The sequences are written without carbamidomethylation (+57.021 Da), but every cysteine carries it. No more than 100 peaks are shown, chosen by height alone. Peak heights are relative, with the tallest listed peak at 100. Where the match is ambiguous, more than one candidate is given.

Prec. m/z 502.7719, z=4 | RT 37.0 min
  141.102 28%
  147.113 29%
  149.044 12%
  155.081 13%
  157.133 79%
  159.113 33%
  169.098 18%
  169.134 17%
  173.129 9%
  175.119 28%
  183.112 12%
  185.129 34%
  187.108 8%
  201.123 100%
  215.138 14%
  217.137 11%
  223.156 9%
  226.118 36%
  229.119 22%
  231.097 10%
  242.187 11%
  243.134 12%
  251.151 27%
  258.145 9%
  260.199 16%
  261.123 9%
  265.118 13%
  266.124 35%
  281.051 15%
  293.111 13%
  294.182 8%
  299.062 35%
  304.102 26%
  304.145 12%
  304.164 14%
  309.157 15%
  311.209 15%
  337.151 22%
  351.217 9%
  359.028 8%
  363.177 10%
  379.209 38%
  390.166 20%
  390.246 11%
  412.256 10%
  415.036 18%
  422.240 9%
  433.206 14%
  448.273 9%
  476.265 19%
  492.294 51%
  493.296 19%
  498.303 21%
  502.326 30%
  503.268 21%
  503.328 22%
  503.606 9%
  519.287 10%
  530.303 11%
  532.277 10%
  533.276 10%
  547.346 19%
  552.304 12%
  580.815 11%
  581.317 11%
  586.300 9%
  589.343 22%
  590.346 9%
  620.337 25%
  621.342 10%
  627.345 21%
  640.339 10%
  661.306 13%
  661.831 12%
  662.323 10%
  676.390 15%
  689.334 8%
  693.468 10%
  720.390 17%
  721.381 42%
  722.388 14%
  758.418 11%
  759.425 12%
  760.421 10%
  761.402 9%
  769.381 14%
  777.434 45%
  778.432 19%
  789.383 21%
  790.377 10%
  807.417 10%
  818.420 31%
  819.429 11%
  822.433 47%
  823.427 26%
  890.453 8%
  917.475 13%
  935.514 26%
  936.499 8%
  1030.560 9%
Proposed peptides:
#1 AGHIIPMQGPALTTTESRK | 0.99
PTMs: none; Elemental formula: C86H146N26O27S; Precursor mass error: +0.7 ppm; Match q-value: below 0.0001; Source protein: Lysosomal alpha-glucosidase (GAA, Q9MYM4); Species: Bos taurus; Measured neutral mass: 2007.058 Da
Peak annotations:
147.11: y1
390.25: y3
519.29: y4
620.34: y5
721.38: y6
822.43: y7
935.51: y8
552.30: y10²⁺
580.82: y11²⁺
627.35: y17³⁺
266.12: b3
379.21: b4
492.29: b5
589.34: b6
720.39: b7
226.12: GPA internal
493.30: b5 iso1
581.32: y11²⁺ iso1
590.35: b6 iso1
621.34: y5 iso1
722.39: y6 iso1

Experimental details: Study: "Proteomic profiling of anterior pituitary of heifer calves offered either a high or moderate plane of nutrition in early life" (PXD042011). Taxonomy: Bos taurus. Sample details: material: anterior pituitary; time: 21 weeks of age. Proteolytic enzyme: trypsin. Fragment spectra were generated by HCD and measured on Q Exactive HF.